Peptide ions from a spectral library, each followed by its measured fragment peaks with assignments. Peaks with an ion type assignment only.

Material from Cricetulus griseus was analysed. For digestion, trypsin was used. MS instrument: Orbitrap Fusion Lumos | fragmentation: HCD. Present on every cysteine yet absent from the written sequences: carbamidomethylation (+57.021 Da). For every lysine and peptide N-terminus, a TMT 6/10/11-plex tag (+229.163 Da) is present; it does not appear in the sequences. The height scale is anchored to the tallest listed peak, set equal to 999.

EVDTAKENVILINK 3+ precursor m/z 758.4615
230.170	999 "intact tag"
331.219	61 "a1"
359.214	92 "b1"
376.277	297 "y1"
490.320	132 "y2"
551.830	44 "b6^2+"
573.309	125 "b3"
603.404	110 "y3"
616.351	59 "b7^2+"
673.373	174 "b8^2+"
716.488	114 "y4"
722.907	157 "b9^2+"
779.449	126 "b10^2+"
829.572	70 "y5"
835.993	34 "b11^2+"
851.039	33 "y11^2+"
Confidence: 0.99

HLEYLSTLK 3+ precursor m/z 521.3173
136.076	483 "imm. Y"
161.092	23 "int ST-CO"
171.077	24 "int ST-H2O"
184.118	26 "b1^2+"
187.144	65 "int TL-CO"
189.087	27 "int ST"
201.124	21 "int LS"
215.139	18 "int TL"
230.171	553 "intact tag"
240.661	50 "b2^2+"
305.182	358 "b3^2+"
339.235	76 "a1"
367.230	530 "b1"
376.277	731 "y1"
386.714	163 "b4^2+"
452.319	42 "a2"
477.766	24 "b6-H2O^2+"
480.314	287 "b2"
489.361	403 "y2"
581.362	97 "a3"
590.408	243 "y3"
609.357	999 "b3"
659.430	26 "y4-H2O"
677.440	475 "y4"
744.425	149 "a4"
772.420	412 "b4"
790.525	55 "y5"
857.510	18 "a5"
885.504	36 "b5"
954.525	30 "b6-H2O"
Confidence: 0.99

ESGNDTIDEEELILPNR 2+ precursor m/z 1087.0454
175.119	500 "y1"
212.103	116 "int PN"
230.170	766 "intact tag"
245.077	112 "int DE"
272.136	223 "y2-NH3"
331.218	143 "a1"
359.213	389 "b1"
369.189	414 "y3-NH3"
386.215	406 "y3"
446.245	230 "b2"
482.271	211 "y4-NH3"
499.299	229 "y4"
612.385	121 "y5"
617.308	237 "b4"
725.466	418 "y6"
732.336	999 "b5"
833.383	445 "b6"
854.510	334 "y7"
946.469	422 "b7"
983.552	234 "y8"
1061.495	502 "b8"
1112.595	823 "y9"
1190.539	175 "b9"
1227.622	163 "y10"
1319.578	213 "b10"
1441.753	686 "y12"
1448.620	554 "b11"
1814.878	234 "y16"
Confidence: 0.99

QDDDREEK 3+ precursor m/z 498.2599
230.170	717 "intact tag"
272.136	38 "int DR"
330.234	43 "a1"
358.230	128 "b1"
376.276	265 "y1"
387.222	111 "y4-NH3^2+"
395.735	463 "y4^2+"
444.735	88 "y5-NH3^2+"
453.248	999 "y5^2+"
473.255	355 "b2"
487.308	83 "y2-H2O"
505.319	193 "y2"
510.762	209 "y6^2+"
559.251	38 "b7^2+"
588.283	690 "b3"
616.350	80 "y3-H2O"
634.361	252 "y3"
703.310	239 "b4"
842.380	57 "b5-NH3"
Confidence: 0.99

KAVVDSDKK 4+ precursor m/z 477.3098
230.171	999 "intact tag"
294.218	170 "b1^2+"
329.737	310 "b2^2+"
367.272	364 "y2^2+"
376.277	237 "y1"
379.272	330 "b3^2+"
428.805	102 "b4^2+"
468.301	401 "y4^2+"
486.319	386 "b5^2+"
525.815	119 "y5^2+"
575.349	174 "y6^2+"
587.349	178 "b7^2+"
587.428	71 "b1"
624.884	74 "y7^2+"
660.402	166 "y8^2+"
757.535	57 "b3"
971.631	98 "b5"
1173.689	69 "b7"
Confidence: 0.99